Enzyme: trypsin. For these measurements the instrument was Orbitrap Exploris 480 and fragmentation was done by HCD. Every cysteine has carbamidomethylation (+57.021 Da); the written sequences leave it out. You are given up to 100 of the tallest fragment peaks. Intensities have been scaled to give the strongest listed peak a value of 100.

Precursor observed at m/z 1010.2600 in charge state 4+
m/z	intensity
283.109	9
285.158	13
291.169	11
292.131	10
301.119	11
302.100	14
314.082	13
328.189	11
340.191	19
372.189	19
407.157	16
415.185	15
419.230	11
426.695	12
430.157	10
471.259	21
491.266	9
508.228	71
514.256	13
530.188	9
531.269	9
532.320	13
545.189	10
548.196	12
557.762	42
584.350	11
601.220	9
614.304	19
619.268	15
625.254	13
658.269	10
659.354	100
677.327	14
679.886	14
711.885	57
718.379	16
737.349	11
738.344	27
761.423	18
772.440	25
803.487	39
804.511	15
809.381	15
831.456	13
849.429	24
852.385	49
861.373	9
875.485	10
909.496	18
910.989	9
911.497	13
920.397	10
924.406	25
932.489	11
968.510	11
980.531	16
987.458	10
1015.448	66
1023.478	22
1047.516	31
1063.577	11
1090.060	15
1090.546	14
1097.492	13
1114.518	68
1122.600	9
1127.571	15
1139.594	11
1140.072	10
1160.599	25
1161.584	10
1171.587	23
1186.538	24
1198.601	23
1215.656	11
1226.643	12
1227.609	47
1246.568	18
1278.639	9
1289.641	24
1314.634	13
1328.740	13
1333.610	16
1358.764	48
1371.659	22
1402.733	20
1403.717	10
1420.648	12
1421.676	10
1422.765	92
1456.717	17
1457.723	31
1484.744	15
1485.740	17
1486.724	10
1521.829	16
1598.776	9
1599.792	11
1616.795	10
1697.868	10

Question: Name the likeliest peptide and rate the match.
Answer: HVCNNLNYVISGINVYNQDADIVPVVM[+15.9949]AHLPAGTSAR
Confidence in the match: 0.99

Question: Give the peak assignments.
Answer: 285.158 -> int(GIN); 302.100 -> int(DAD); 328.189 -> int(DIV); 372.189 -> int(SGIN); 415.185 -> int(DADI); 426.695 -> b7²⁺; 430.157 -> int(QDAD); 491.266 -> y5; 508.228 -> b8²⁺; 557.762 -> b9²⁺; 614.304 -> b10²⁺; 625.254 -> b5; 659.354 -> y7; 677.327 -> b12-H2O²⁺; 679.886 -> y14-CH4SO²⁺; 711.885 -> y14²⁺; 738.344 -> b6; 761.423 -> y15²⁺; 772.440 -> y8; 849.429 -> b15²⁺; 852.385 -> b7; 875.485 -> y17²⁺; 909.496 -> y9; 910.989 -> y18²⁺; 911.497 -> y18²⁺ M+1; 968.510 -> y19²⁺; 980.531 -> y10; 987.458 -> a8; 1015.448 -> b8; 1063.577 -> y11-CH4SO; 1097.492 -> b9-NH3; 1114.518 -> b9; 1127.571 -> y11; 1226.643 -> y12; 1227.609 -> b10; 1314.634 -> b11; 1358.764 -> y14-CH4SO; 1371.659 -> b12; 1422.765 -> y14; 1484.744 -> b13; 1485.740 -> b13 M+1; 1521.829 -> y15; 1598.776 -> b14; 1599.792 -> b14 M+1; 1697.868 -> b15

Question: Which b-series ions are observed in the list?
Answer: b5, b6, b7, b8, b9, b10, b11, b12, b13, b14 and b15.

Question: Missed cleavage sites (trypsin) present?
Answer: Zero.

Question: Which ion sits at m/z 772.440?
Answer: The signal at m/z 772.440 corresponds to y8, namely the last 8 residues (LPAGTSAR), charge 1+.

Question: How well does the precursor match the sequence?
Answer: theoretical_mz=1010.2545; error=+5.5 ppm.